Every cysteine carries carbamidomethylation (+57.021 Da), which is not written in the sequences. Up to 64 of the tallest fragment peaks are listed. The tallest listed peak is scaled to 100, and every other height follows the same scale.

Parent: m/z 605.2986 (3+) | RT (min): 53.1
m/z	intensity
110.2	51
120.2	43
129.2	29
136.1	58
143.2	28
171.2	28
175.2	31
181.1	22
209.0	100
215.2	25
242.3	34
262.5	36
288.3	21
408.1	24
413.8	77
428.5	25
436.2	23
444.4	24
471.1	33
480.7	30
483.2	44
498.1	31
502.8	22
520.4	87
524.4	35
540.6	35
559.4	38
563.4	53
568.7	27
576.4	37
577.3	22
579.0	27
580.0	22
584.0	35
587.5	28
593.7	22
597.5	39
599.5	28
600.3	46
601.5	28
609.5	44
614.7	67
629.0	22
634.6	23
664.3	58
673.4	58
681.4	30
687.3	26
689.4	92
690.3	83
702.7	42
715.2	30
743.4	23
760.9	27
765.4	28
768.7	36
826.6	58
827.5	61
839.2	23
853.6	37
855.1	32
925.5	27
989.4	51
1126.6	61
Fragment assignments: y6 = 689.4, b11+++ or y7++ = 413.8, Imm-Y = 136.1, y7 = 826.6, b10++ = 563.4, Imm-H = 110.2, y10++ = 609.5, y12++ = 702.7, b6 = 597.5, y5 = 576.4, y1 = 175.2, precursor-H2O+++ = 599.5, y8 = 925.5, y15++ = 839.2, a2 = 181.1
Best match: HAAMSVYEVHLGSWAR, 99%
Molecular formula: C81H120N24O22S | Precursor mass error: +0.5 ppm | Bonds covered: 8 of 15

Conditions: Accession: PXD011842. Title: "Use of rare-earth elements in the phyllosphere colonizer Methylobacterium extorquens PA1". The sample material stems from Methylorubrum extorquens PA1. Sample conditions: strain: PA1; material: bacterial cells. The peptides result from digestion with trypsin. The spectra come from Orbitrap Fusion, and fragmentation was by HCD. Expect fragment mass errors of up to 0.5 m/z.